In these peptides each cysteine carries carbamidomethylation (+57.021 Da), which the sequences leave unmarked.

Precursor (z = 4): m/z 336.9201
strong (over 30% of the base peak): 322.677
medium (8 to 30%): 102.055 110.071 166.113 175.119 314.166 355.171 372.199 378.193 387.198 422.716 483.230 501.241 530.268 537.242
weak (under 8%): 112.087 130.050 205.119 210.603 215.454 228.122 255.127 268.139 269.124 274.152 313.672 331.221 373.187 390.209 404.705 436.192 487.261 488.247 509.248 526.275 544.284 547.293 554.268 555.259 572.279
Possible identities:
1. ERSQAEPSERR (confidence 99%)
Modified residues: none
Elemental formula: C52H89N21O21
Cleavages seen: 8 of 10
Protein: U4/U6.U5 tri-snRNP-associated protein 1 (SART1, O43290)
Species: Homo sapiens
Neutral mass: 1343.651 Da
Order not shown by the fragments: E1-R2, S8-E9
Ions assigned: 102.06 [a1], 112.09 [R-NH3 immonium], 166.11 [y2(2+)], 175.12 [y1], 215.45 [y5(3+)], 268.14 [b2-H2O], 269.12 [b2-NH3], 274.15 [y4(2+)], 313.67 [y5-H2O(2+)], 314.17 [y5-NH3(2+)], 322.68 [y5(2+)], 331.22 [y2], 355.17 [b3-H2O], 372.20 [internal-RSQ], 373.19 [b3], 378.19 [y6-H2O(2+)], 387.20 [y6(2+)], 422.72 [y7(2+)], 483.23 [b4-H2O], 501.24 [b4], 530.27 [y9(2+)], 544.28 [a5], 547.29 [y4], 554.27 [b5-H2O], 572.28 [b5]

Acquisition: The material is from Homo sapiens. The protein sample was treated with trypsin for digestion. The fragmentation method was HCD.